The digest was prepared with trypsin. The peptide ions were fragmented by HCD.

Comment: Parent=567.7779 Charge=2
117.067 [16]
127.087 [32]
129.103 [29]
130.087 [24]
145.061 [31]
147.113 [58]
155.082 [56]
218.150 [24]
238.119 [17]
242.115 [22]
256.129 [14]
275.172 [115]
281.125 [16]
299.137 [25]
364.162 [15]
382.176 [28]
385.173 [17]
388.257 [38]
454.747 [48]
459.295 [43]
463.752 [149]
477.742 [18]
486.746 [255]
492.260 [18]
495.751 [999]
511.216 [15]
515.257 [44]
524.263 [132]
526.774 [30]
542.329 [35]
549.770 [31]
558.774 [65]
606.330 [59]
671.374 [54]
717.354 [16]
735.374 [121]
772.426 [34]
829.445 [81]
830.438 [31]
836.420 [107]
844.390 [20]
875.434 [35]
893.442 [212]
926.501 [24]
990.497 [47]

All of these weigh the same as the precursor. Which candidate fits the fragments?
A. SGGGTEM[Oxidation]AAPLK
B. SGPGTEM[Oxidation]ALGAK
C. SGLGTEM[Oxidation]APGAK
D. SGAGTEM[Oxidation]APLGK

Final answer: B, SGPGTEM[Oxidation]ALGAK. Series b and y, matched ions: 5 for A, 15 for B, 7 for C and 5 for D.

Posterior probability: 0.99
Peak identities: 495.75 y10^2, 486.75 y10-18^2, 893.44 y9, 463.75 y10-64^2, 524.26 y11^2, 735.37 y7, 275.17 y3, 836.42 y8, 829.45 y9-64, 558.77 p-18^2, 606.33 y6, 147.11 y1, 155.08 internal-GP, 671.37 y7-64, 990.50 y10, 515.26 y11-18^2, 459.30 y5, 388.26 y4, 875.43 y9-18, 542.33 y6-64, 772.43 y8-64, 127.09 internal-GP-28, 145.06 b2, 129.10 y1-18, 382.18 b5-18, 299.14 b4, 130.09 y1-17, 218.15 y2, 926.50 y10-64, 242.12 b3, 492.26 y11-64^2, 238.12 internal-PGT-18, 385.17 internal-PGTE, 281.13 b4-18, 117.07 a2, 511.22 b6-18, 256.13 internal-PGT